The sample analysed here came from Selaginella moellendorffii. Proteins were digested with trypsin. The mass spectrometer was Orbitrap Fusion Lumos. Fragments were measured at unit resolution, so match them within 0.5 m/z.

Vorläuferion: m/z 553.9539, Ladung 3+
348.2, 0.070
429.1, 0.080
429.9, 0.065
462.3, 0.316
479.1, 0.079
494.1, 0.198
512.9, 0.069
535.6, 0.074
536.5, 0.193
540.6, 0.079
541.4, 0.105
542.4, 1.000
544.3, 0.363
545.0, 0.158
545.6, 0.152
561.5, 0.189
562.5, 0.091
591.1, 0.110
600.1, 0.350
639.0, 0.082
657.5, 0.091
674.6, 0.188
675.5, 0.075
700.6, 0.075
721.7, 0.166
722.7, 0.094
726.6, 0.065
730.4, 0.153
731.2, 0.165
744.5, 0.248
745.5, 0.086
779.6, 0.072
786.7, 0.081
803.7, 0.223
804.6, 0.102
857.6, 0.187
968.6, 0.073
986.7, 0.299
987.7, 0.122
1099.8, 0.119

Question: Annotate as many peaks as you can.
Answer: y3 +SNK = 348.2 | y4 +N = 462.3 | y5 +V = 561.5 | y6 +I = 674.6 | y7 +E = 803.7 | y13++ = 730.4 | b5 = 544.3 | b7 +EA = 744.5 | b8 +I = 857.6 | b9 +E = 986.7 | b9++ = 494.1 | b10 +I = 1099.8 | b11++ +V = 600.1 | b13++ +NS = 700.6 | y13-H2O++ = 721.7 | b7-H2O = 726.6 | b9-H2O = 968.6 | b10-H2O++ = 541.4 | b11-H2O++ = 591.1 | y5 13C = 562.5 | y6 13C = 675.5 | b7 13C = 745.5 | y7 13C = 804.6

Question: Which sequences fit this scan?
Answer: AETLEEAIEIVNSNK (prob. 99%)

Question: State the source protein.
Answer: methylmalonate-semialdehyde dehydrogenase (CoA acylating) (SELMODRAFT_407088, D8R3V9), residues 452 to 466; it is shared, with other genes numbering 2.

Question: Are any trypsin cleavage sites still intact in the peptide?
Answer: Missed cleavages: none.

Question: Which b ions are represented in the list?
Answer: b5, b7, b8, b9, b10, b11 and b13.

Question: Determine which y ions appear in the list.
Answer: y3, y4, y5, y6, y7 and y13.